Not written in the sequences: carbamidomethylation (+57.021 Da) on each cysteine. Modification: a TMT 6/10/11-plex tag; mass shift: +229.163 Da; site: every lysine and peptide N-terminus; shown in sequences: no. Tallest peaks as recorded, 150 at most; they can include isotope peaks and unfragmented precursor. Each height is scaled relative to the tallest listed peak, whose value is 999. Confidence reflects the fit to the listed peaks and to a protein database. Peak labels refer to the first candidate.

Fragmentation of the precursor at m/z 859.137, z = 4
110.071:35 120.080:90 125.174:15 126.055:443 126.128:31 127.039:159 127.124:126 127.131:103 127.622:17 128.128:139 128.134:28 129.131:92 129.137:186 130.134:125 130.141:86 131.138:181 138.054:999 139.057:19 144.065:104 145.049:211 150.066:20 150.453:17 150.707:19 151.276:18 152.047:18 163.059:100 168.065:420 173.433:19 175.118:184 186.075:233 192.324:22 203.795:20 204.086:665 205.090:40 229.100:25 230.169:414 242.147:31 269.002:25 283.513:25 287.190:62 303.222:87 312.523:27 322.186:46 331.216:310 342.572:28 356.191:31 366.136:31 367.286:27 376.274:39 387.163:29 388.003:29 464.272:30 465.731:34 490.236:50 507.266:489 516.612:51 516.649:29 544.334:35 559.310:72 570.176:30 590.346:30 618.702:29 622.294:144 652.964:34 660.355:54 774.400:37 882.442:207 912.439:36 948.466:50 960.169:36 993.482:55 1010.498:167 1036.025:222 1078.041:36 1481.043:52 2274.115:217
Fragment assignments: 120.080 (immonium F), 126.128 (reporter), 127.124 (reporter), 127.131 (reporter), 128.128 (reporter), 128.134 (reporter), 129.131 (reporter), 129.137 (reporter), 130.134 (reporter), 130.141 (reporter), 131.138 (reporter), 138.054 (ox HexNAc fragment), 139.057 (ox HexNAc fragment M+1), 144.065 (ox HexNAc fragment), 168.065 (ox HexNAc-2H2O), 175.118 (y1), 186.075 (ox HexNAc-H2O), 204.086 (ox HexNAc), 205.090 (ox HexNAc M+1), 229.100 (int. PM), 230.169 (tag ion), 242.147 (int. IQ), 303.222 (a1), 322.186 (y2), 331.216 (b1), 366.136 (ox HexHexNAc), 490.236 (y4-NH3), 507.266 (y4), 559.310 (b3), 622.294 (y5), 660.355 (b4), 774.400 (b5), 882.442 (y7), 948.466 (b7), 993.482 (y8-NH3), 1010.498 (y8), 1036.025 (Y0²⁺), 2274.115 (Y1)
Proposed peptides:
1. TPMTNSSIQFLDNAFR plus an N-glycan near 1362 Da; its composition is open (prob. 90%)

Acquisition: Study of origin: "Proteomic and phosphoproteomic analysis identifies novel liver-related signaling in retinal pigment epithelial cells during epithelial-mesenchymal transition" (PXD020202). organism=Homo sapiens. The sample: strain: hiPSC-derived retinal pigment epithelium (from IMR-90 fibroblast iPSCs); material: cells. Digestion of the proteins employed trypsin. MS instrument: Q Exactive. The software merged each recognised isotope cluster into one peak at charge 1.